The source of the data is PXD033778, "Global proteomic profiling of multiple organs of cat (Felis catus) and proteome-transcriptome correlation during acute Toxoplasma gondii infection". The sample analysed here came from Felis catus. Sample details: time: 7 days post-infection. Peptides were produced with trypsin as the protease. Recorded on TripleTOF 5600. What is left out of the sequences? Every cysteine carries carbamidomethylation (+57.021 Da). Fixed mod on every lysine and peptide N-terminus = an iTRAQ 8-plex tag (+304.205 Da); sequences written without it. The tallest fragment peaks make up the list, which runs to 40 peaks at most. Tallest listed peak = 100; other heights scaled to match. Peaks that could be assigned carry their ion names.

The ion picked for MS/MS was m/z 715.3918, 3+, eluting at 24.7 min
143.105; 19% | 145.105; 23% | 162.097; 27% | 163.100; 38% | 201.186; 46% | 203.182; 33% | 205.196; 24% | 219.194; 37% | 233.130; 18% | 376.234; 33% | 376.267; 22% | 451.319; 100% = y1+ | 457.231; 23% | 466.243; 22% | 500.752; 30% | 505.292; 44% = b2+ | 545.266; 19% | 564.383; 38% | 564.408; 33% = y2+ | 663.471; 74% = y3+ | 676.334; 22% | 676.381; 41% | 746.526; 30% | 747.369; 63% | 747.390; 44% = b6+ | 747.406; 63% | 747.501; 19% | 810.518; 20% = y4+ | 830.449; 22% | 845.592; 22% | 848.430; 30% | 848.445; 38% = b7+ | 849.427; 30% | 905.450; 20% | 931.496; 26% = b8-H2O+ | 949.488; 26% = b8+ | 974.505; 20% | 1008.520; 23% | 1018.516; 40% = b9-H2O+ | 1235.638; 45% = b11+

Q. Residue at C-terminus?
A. K (lysine).

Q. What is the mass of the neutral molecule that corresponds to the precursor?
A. 2143.154 Da, which is the difference m/z − 1.00728 multiplied by 3.

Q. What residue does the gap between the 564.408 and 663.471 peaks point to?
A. A difference of 99.063 is observed; it matches valine (V), residue mass 99.068.

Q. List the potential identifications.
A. {"AEGGGATTSAQVM(ox)VIK": 0.99}

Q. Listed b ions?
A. b2, b6, b7, b8 and b11.

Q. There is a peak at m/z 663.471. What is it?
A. The signal at m/z 663.471 is annotated y3+: the last 3 residues (VIK), charge 1+.

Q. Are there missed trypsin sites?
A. Count: 0.